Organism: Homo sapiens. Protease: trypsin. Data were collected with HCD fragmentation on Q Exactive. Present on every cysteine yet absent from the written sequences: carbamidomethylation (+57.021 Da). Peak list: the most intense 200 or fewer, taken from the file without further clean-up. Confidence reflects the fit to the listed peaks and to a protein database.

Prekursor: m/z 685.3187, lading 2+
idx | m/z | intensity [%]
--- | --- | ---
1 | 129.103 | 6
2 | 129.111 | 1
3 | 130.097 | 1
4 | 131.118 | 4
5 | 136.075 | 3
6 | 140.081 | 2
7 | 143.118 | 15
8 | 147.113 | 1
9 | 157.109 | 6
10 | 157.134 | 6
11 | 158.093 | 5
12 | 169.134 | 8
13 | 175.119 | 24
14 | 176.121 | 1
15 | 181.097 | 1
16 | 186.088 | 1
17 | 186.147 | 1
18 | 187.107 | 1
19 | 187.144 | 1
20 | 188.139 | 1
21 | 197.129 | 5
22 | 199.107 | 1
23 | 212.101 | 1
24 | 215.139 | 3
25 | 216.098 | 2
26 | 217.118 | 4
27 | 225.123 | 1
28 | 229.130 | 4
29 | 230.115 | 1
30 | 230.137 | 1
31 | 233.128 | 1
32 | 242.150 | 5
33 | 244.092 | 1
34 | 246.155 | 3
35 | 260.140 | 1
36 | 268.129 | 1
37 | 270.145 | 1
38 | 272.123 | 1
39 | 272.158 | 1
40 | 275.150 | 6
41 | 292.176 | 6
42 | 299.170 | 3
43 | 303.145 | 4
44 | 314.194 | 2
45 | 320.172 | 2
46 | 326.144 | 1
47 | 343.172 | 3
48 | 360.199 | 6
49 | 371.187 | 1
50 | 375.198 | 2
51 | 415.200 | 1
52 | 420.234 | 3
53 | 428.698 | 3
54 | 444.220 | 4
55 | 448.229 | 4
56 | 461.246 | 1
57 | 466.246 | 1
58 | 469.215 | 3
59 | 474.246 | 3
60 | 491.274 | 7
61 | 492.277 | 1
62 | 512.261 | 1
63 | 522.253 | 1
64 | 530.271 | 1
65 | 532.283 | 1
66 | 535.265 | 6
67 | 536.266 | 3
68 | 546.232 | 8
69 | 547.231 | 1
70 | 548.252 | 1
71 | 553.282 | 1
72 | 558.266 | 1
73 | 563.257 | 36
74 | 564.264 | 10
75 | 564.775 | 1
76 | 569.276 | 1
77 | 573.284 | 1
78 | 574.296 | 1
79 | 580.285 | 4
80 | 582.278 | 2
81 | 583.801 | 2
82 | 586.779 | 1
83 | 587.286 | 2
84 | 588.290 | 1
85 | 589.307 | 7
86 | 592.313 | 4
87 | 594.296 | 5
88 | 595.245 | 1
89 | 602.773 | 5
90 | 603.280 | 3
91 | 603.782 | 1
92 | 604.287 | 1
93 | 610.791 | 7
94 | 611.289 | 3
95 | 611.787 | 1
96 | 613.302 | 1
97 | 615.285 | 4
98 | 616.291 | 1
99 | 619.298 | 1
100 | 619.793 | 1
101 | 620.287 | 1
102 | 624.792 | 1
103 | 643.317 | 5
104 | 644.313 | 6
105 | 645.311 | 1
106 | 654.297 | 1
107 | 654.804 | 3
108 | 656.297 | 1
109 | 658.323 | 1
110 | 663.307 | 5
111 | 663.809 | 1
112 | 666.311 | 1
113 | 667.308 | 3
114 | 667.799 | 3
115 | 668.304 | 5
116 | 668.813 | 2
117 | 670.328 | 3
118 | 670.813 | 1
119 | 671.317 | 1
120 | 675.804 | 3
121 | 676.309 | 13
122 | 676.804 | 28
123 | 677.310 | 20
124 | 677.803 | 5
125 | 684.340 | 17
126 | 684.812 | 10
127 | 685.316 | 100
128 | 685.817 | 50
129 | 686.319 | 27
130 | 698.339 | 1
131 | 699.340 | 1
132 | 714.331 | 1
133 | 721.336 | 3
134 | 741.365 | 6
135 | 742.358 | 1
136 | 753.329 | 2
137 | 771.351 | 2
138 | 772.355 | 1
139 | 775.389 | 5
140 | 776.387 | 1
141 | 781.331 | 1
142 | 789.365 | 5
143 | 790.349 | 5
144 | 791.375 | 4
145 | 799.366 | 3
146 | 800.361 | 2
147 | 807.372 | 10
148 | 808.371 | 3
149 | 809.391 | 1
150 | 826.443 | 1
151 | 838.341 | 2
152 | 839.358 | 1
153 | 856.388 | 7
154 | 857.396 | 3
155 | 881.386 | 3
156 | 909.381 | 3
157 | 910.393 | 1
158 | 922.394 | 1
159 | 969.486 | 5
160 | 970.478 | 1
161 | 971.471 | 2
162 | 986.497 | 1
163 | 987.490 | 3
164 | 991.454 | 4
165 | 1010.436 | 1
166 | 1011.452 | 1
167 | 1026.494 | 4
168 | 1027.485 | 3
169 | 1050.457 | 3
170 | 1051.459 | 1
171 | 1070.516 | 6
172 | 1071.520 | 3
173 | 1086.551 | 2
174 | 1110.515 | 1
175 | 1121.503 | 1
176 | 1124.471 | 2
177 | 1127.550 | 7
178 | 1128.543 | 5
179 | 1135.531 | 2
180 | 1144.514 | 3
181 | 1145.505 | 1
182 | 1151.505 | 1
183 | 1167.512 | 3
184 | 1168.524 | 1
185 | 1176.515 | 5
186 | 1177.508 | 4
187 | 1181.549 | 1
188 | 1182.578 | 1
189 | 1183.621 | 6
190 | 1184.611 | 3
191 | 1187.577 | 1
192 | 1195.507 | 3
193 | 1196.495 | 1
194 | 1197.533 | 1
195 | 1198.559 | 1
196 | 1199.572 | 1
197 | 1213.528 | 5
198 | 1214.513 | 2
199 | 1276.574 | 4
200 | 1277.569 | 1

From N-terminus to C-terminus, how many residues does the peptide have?
Residue count: 11.

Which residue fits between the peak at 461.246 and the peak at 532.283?
It works out to 71.037, which fits alanine (A) (residue mass 71.037).

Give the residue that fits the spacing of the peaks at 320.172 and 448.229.
A difference of 128.057 is observed; it matches glutamine (Q), residue mass 128.059.

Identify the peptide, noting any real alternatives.
#1 RYQDW[+31.9898]GATNAR: 90%

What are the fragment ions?
129.111 -> a1 | 136.075 -> imm. Y | 157.109 -> y1-H2O | 158.093 -> y1-NH3 | 175.119 -> y1 | 176.121 -> y1 isotope | 186.088 -> int. NA | 212.101 -> int. GAT-H2O | 216.098 -> int. TN | 229.130 -> y2-NH3 | 230.115 -> int. GAT | 244.092 -> int. QD | 246.155 -> y2 | 292.176 -> a2 | 303.145 -> b2-NH3 | 320.172 -> b2 | 343.172 -> y3-NH3 | 360.199 -> y3 | 420.234 -> a3 | 444.220 -> y4-NH3 | 448.229 -> b3 | 461.246 -> y4 | 532.283 -> y5 | 535.265 -> a4 | 536.266 -> a4 isotope | 546.232 -> b4-NH3 | 547.231 -> b4-NH3 isotope | 563.257 -> b4 | 564.264 -> b4 isotope | 589.307 -> y6 | 676.309 -> parent-H2O 2+ | 676.804 -> parent-NH3 2+ | 677.310 -> parent-NH3 2+ isotope | 685.316 -> parent 2+ | 685.817 -> parent 2+ isotope | 686.319 -> parent 2+ 2nd isotope | 753.329 -> a5 | 781.331 -> b5 | 789.365 -> y7-H2O | 790.349 -> y7-NH3 | 807.372 -> y7 | 808.371 -> y7 isotope | 838.341 -> b6 | 881.386 -> a7 | 909.381 -> b7 | 922.394 -> y8 | 1010.436 -> b8 | 1050.457 -> y9 | 1051.459 -> y9 isotope | 1124.471 -> b9 | 1167.512 -> a10 | 1168.524 -> a10 isotope | 1195.507 -> b10 | 1196.495 -> y10-NH3 | 1213.528 -> y10